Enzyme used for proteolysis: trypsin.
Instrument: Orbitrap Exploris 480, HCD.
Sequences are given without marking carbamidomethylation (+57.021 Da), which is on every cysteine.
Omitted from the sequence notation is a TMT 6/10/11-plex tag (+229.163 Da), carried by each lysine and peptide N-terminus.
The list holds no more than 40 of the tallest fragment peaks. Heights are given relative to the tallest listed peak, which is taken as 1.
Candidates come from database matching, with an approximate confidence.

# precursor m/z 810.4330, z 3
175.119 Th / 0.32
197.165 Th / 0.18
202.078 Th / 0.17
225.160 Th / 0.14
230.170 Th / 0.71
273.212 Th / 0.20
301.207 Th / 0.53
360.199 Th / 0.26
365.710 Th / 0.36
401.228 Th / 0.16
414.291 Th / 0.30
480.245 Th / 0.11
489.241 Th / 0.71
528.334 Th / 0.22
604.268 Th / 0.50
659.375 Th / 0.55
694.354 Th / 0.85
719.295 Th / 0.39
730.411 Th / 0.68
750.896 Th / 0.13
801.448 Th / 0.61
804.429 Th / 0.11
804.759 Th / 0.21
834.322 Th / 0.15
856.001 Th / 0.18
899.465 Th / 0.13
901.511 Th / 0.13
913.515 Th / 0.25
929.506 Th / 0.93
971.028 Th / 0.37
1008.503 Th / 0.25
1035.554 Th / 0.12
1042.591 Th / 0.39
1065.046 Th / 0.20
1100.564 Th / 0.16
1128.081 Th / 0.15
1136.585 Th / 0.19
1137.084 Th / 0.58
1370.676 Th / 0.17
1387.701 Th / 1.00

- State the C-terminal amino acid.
  R, arginine.

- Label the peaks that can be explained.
  175.119 -> y1 +R | 360.199 -> y3 +AN | 489.241 -> y4 +E | 604.268 -> y5 +D | 719.295 -> y6 +D | 834.322 -> y7 +D | 1387.701 -> y10 +PVK | 694.354 -> y10++ | 750.896 -> y11++ +I | 1008.503 -> y17++ | 1065.046 -> y18++ +I | 301.207 -> b1 +A | 414.291 -> b2 +I | 528.334 -> b4 +GG | 659.375 -> b5 +M | 730.411 -> b6 +A | 801.448 -> b7 +A | 929.506 -> b8 +Q | 1042.591 -> b9 +I | 856.001 -> b13++ | 913.515 -> b14++ +D | 971.028 -> b15++ +D | 1035.554 -> b16++ +E | 1128.081 -> b18++ +AN | 1370.676 -> y10-NH3 | 273.212 -> a1 | 901.511 -> a8 | 804.429 -> p-H2O+++ | 804.759 -> p-NH3+++ | 899.465 -> internal-PVKDDD | 230.170 -> cleaved tag

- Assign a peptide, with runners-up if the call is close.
  AIGGMAAQIPVKDDDEANR, 99%

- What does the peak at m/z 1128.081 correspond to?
  The peak at m/z 1128.081 is the ion b18++, which here means the first 18 residues (AIGGMAAQIPVKDDDEAN), charge 2+.

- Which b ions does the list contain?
  b1, b2, b4, b5, b6, b7, b8, b9, b13, b14, b15, b16 and b18.

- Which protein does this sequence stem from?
  Malate synthase (aceB, A0AAD0YVL5, Chryseobacterium indologenes), residues 320 to 338.